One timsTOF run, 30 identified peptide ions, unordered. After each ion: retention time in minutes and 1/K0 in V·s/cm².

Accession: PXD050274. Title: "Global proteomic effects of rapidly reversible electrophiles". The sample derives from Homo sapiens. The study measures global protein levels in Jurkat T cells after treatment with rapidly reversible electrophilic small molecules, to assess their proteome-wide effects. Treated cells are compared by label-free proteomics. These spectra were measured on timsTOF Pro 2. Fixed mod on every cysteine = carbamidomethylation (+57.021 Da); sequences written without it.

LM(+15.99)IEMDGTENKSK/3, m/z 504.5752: 23.3 min, 1/K0 0.808
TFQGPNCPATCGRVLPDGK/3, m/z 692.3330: 25.7 min, 1/K0 0.875
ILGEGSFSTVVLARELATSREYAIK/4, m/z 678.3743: 41.7 min, 1/K0 0.913
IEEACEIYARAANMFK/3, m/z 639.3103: 39.1 min, 1/K0 0.910
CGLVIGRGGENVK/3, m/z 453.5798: 22.4 min, 1/K0 0.814
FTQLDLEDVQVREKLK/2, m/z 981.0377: 31.7 min, 1/K0 1.162
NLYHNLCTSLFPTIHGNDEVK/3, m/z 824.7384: 36.0 min, 1/K0 1.041
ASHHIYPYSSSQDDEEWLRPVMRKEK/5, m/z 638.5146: 27.7 min, 1/K0 0.875
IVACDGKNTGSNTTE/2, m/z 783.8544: 15.9 min, 1/K0 0.957
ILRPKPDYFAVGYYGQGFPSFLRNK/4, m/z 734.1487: 38.7 min, 1/K0 0.981
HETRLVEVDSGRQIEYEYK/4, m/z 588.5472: 25.0 min, 1/K0 0.882
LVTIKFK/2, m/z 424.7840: 26.9 min, 1/K0 0.771
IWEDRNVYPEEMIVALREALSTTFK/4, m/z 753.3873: 54.5 min, 1/K0 0.938
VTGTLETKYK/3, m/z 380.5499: 18.2 min, 1/K0 0.713
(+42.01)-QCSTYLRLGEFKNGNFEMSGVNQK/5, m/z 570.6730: 35.2 min, 1/K0 0.834
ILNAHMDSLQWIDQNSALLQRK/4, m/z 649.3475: 38.2 min, 1/K0 0.885
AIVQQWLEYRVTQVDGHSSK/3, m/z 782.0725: 35.2 min, 1/K0 0.989
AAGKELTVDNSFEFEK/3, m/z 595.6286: 30.0 min, 1/K0 0.817
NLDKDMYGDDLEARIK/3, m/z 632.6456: 28.5 min, 1/K0 0.901
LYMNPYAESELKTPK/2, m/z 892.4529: 30.1 min, 1/K0 1.139
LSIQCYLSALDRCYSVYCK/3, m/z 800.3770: 44.3 min, 1/K0 0.910
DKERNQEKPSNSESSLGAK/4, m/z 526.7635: 12.8 min, 1/K0 0.801
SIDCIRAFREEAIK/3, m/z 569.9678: 28.3 min, 1/K0 0.839
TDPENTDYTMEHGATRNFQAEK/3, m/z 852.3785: 23.2 min, 1/K0 0.959
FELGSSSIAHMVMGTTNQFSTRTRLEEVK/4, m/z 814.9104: 39.6 min, 1/K0 1.025
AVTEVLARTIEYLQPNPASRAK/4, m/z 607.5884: 39.8 min, 1/K0 0.853
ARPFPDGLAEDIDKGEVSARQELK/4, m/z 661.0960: 33.9 min, 1/K0 0.939
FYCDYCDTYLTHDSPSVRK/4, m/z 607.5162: 28.2 min, 1/K0 0.852
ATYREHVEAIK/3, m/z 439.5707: 17.4 min, 1/K0 0.766
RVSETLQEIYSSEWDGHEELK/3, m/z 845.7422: 34.4 min, 1/K0 1.024